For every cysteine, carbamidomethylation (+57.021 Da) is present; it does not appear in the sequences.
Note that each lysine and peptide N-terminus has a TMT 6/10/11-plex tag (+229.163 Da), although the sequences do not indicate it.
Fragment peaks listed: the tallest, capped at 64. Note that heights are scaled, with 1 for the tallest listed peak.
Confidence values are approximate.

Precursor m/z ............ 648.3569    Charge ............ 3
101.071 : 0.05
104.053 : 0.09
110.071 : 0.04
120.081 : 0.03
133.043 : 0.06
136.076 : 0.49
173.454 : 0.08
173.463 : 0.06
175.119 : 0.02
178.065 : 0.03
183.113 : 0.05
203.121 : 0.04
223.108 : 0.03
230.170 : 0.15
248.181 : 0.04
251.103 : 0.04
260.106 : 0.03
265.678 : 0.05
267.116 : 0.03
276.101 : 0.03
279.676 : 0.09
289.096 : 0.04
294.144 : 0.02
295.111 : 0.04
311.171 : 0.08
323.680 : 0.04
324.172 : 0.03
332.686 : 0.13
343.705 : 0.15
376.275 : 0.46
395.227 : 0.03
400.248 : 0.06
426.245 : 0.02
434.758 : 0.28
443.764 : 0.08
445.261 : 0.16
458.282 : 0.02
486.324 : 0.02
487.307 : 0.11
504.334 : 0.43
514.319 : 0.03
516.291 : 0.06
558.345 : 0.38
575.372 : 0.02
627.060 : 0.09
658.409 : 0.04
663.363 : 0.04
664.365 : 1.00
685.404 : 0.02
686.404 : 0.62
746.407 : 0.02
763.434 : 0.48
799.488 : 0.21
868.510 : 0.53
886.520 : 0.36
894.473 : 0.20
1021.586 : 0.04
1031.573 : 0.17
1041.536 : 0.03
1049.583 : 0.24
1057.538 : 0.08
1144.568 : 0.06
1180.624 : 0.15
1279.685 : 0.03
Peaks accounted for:
immonium Q 101.071
immonium M 104.053
immonium C(cam) 133.043
immonium Y 136.076
int. SY-CO 223.108
intact tag 230.170
int. SY 251.103
int. VC 260.106
int. YM-CO 267.116
int. CQ 289.096
int. YM 295.111
y3-NH3++ 324.172
y3++ 332.686
y1 376.275
b2 445.261
y2-H2O 486.324
y2-NH3 487.307
y2 504.334
b3 558.345
a4 658.409
y3 664.365
b4 686.404
y4-NH3 746.407
y4 763.434
b5 799.488
b6-H2O 868.510
b6 886.520
y5 894.473
a7 1021.586
b7-H2O 1031.573
b7 1049.583
y6 1057.538
y7 1144.568
b8 1180.624
b9 1279.685
Candidate: NTLQISYMVCQK (0.99)
Chemical formula: C79[13C]8H145N19[15N]2O24S2
Protein match: Prostate and testis expressed protein 3 (PATE3, B3GLJ2)
Taxon: Homo sapiens
Neutral mass: 1942.049 Da
Residues the ladder does not order: N1-T2

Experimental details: The sample comes from Homo sapiens. The peptides come from proteins digested with trypsin. Data were collected with HCD fragmentation on Orbitrap Fusion.